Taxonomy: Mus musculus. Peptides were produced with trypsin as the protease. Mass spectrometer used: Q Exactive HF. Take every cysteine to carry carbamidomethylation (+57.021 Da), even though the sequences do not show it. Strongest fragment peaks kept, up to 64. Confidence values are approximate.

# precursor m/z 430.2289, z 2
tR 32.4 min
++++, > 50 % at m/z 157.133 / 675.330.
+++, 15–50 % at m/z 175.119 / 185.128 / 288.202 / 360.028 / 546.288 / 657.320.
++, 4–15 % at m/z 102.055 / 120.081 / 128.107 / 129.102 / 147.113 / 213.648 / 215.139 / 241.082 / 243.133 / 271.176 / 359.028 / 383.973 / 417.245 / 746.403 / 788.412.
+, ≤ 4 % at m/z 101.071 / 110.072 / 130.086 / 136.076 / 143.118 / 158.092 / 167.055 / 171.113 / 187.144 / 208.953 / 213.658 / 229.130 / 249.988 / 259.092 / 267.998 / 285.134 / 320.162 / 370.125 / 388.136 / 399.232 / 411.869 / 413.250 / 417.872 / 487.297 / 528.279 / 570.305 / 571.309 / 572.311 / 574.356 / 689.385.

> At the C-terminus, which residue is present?
R, arginine.

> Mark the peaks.
175.119 y1, 288.202 y2, 417.245 y3, 546.288 y4, 675.330 y5, 788.412 y6, 185.128 b2, 158.092 y1-NH3, 271.176 y2-NH3, 399.232 y3-H2O, 528.279 y4-H2O, 657.320 y5-H2O, 157.133 a2, 215.139 int(LE-CO), 241.082 int(EE-H2O), 243.133 int(LE), 259.092 int(EE), 370.125 int(EEE-H2O), 388.136 int(EEE), 102.055 E immonium

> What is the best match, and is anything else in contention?
ALEEEIR [99%]